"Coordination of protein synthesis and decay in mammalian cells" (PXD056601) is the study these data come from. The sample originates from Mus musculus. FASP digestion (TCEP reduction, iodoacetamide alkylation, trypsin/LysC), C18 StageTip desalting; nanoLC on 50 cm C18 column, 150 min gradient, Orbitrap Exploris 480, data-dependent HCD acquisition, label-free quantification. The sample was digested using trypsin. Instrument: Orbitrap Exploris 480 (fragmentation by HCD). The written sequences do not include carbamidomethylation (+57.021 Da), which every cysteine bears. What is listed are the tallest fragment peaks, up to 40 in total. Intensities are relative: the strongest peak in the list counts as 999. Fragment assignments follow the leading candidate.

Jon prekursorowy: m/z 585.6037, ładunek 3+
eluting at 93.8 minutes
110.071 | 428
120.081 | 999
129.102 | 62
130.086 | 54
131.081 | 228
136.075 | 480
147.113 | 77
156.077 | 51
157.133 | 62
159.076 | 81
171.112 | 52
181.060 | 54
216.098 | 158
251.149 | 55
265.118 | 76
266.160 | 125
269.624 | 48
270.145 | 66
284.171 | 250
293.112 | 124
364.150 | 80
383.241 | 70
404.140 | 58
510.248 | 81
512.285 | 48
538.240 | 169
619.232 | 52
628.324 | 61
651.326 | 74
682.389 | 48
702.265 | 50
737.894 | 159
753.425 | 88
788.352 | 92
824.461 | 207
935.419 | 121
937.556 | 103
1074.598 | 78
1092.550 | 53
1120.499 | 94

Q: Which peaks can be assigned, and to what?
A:
147.113 → y(1)
284.171 → y(2)
628.324 → y(5)
788.352 → y(6)
935.419 → y(7)
1120.499 → y(9)
159.076 → b(2)
129.102 → y(1)-H2O
130.086 → y(1)-NH3
266.160 → y(2)-H2O
131.081 → a(2)
171.112 → internal-LG
251.149 → internal-LH
265.118 → internal-YE-CO
293.112 → internal-YE
364.150 → internal-AYE
110.071 → immonium H
120.081 → immonium F
136.075 → immonium Y

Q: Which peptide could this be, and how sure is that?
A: SAYEALGQFCCALHK
Estimated confidence: 99%
Another precursor seems to contribute: SQSSNDTFPTAMHIAAAVEVHK, 4+, precursor 586.04. Ions: b(2) 216.098, y(3) 383.241, y(4) 512.285, b(6) 619.232, y(6) 682.389, y(7) 753.425, y(8) 824.461, y(10) 1074.598